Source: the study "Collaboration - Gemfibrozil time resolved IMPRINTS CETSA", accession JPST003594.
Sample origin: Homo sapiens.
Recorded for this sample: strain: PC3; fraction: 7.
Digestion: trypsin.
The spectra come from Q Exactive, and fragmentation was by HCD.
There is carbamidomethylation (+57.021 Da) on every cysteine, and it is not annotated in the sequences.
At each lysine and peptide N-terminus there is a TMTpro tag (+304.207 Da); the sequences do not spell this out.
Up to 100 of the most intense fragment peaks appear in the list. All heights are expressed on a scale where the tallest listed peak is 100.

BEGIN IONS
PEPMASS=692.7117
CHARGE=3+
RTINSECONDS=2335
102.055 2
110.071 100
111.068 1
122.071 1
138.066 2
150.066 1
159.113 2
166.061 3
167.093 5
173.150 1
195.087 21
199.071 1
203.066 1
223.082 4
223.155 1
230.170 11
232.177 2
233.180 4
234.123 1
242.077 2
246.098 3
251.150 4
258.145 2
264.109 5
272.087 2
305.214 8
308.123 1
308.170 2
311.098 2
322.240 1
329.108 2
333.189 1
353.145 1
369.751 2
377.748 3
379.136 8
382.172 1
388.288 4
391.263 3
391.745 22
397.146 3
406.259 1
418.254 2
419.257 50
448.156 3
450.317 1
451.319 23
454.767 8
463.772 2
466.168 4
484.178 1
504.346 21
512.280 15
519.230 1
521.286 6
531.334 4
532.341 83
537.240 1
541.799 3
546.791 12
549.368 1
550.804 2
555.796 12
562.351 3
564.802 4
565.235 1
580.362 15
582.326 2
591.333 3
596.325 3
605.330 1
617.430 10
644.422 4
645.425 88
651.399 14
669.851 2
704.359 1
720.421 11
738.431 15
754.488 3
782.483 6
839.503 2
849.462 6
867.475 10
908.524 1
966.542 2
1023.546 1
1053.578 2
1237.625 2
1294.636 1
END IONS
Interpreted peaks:
- 102.055: imm(E)
- 110.071: imm(H)
- 167.093: internal HG-CO
- 195.087: internal HG
- 203.066: internal DS
- 223.155: internal IH-CO
- 242.077: internal GS(-h2o)D
- 246.098: internal HGS(-h2o)-H2O
- 251.150: internal IH
- 264.109: internal HGS(-h2o)
- 272.087: internal S(-h2o)DS
- 305.214: intact tag
- 308.170: internal IHG
- 329.108: internal GS(-h2o)DS
- 379.136: internal HGS(-h2o)D
- 391.263: a1
- 391.745: b4++
- 419.257: b1
- 451.319: y1
- 454.767: b6++
- 504.346: a2
- 512.280: b7++
- 532.341: b2
- 546.791: b8-H2O++
- 555.796: b8++
- 562.351: y2-H2O
- 580.362: y2
- 596.325: b9-H2O++
- 605.330: b9++
- 617.430: a3
- 645.425: b3
- 651.399: y3
- 669.851: b10++
- 704.359: b11-H2O++
- 720.421: y4-H2O
- 738.431: y4
- 754.488: a4
- 782.483: b4
- 839.503: b5
- 849.462: y5-H2O
- 867.475: y5
- 908.524: b6
- 966.542: y6
- 1023.546: b7
- 1053.578: y7
- 1237.625: y9
- 1294.636: y10
Leading candidate: NIIHGS(-h2o)DSVESAEK
Estimated probability: 65%
Other contenders: NIIHGSD(-h2o)SVESAEK, 25%
From protein: Nucleoside diphosphate kinase A (NME1, P15531) | Organism: Homo sapiens | Observed mass: 2075.113 Da